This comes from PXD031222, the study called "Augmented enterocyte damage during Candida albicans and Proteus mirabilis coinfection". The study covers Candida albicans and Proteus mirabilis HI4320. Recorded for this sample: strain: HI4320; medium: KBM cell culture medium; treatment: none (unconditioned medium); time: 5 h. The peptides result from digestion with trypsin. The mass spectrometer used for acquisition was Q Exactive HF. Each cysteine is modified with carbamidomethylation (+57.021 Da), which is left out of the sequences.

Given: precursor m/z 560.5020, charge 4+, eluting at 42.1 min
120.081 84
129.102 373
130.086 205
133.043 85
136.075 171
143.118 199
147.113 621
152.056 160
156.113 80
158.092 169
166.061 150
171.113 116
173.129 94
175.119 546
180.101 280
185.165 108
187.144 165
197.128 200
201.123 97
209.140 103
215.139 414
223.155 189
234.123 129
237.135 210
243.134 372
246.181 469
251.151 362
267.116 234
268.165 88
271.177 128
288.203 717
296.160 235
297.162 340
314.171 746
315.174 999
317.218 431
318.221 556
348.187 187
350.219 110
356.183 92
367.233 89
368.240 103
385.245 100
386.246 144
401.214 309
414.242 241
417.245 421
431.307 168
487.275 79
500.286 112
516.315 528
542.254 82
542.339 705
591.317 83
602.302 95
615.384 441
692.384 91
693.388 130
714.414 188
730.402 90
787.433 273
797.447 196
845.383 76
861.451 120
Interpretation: LHVHDENNECGM[Oxidation]GDVVEIR
Confidence: firm
PTMs: oxidation on M12 | Elemental formula: C90H143N29O34S2 | Calculated monoisotopic mass: 2237.9794 Da | Precursor mass error: -0.2 ppm | Matched intensity: 32% | Bonds covered: 12 of 18 | Source protein: Small ribosomal subunit protein uS17 (rpsQ, B4F1J3) | Residues: 44-62 | Taxon: Proteus mirabilis
Annotation: 175.119 is y1 | 288.203 is y2 | 417.245 is y3 | 516.315 is y4 | 615.384 is y5 | 730.402 is y6 | 787.433 is y7 | 251.151 is b2 | 350.219 is b3 | 487.275 is b4 | 602.302 is b5 | 845.383 is b7 | 158.092 is y1-NH3 | 271.177 is y2-NH3 | 223.155 is a2 | 314.171 is int(DVV) | 133.043 is imm C(cam)